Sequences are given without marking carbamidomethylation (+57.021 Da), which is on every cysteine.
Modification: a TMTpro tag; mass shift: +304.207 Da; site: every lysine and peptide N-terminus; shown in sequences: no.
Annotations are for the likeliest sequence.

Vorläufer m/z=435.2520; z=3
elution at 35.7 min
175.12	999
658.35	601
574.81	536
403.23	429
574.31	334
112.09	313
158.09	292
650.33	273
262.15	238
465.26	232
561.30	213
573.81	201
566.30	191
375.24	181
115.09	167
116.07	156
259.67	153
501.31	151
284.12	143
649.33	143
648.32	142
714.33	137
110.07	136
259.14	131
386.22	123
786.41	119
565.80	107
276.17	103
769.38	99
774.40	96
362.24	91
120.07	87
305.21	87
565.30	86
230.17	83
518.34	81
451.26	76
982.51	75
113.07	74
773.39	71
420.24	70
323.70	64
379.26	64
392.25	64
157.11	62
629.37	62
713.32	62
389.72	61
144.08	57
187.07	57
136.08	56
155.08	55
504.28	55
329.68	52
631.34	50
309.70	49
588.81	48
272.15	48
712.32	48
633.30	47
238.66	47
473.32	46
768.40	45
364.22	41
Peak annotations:
- y1 +R, 175.12
- y2 +T, 276.17
- y3 +V, 375.24
- y4 +E, 504.28
- y5 +G, 561.30
- y6 +P, 658.35
- y6++, 329.68
- y7 +Q, 786.41
- b1 +G, 362.24
- b2 +R, 518.34
- b2++, 259.67
- b3++ +Q, 323.70
- b6++ +PGE, 465.26
- y1-H2O, 157.11
- y1-NH3, 158.09
- y2-NH3, 259.14
- y5-H2O++, 272.15
- y7-H2O, 768.40
- y7-NH3, 769.38
- b2-NH3, 501.31
- b3-NH3, 629.37
- int PG, 155.08
- int GE, 187.07
- int PGE, 284.12
- Imm-R-NH3, 112.09
- cleaved tag, 305.21
Top candidate: GRQPGEVTR
Match confidence: very high
Mods: only the fixed ones
Elemental formula: C48[13C]7H95N17[15N]2O17
Calculated mass: 1302.7329 Da
Mass error: +1.0 ppm
Explained intensity: 48%
Bonds covered: 8 of 8
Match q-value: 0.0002
Stretches of unproven order: none

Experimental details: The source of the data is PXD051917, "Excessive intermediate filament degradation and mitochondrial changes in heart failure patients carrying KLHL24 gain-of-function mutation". Species: Homo sapiens. Digestion was done with trypsin. Fragment spectra were generated by HCD and measured on Orbitrap Exploris 480.